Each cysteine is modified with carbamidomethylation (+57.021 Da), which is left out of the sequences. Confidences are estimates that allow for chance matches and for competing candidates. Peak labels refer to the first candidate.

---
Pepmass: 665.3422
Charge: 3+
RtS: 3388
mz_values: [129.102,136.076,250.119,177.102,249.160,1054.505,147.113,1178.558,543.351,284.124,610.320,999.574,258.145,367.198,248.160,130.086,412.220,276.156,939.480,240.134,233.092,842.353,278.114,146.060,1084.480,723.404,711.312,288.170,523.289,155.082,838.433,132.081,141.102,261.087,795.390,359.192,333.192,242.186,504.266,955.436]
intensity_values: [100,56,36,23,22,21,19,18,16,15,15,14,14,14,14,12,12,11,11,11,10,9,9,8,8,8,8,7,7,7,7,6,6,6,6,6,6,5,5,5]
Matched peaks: 129.102 = y1-H2O, 130.086 = y1-NH3, 136.076 = imm. Y, 147.113 = y1, 249.160 = a2, 258.145 = y2-H2O, 276.156 = y2, 284.124 = int(PGE), 412.220 = int(KPGE), 504.266 = y4, 795.390 = y14(2+), 1178.558 = y10
Hits:
1) YLKPGEKPEATFELDEK	0.90
Modified residues: none
Elemental formula: C91H140N20O30
Monoisotopic mass: 1993.0044 Da
Share of listed intensity explained: 49%
Observed mass: 1993.005 Da
Residues the ladder does not order: Y1-K3, P4-K7, P8-E13, L14-D15

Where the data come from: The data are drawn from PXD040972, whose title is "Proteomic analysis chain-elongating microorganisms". Experimental condition: organism: Clostridium kluyveri-dominated enrichment culture; material: cell pellet; medium: mineral medium. The sample was digested using trypsin. Instrument and fragmentation method: Q Exactive, HCD.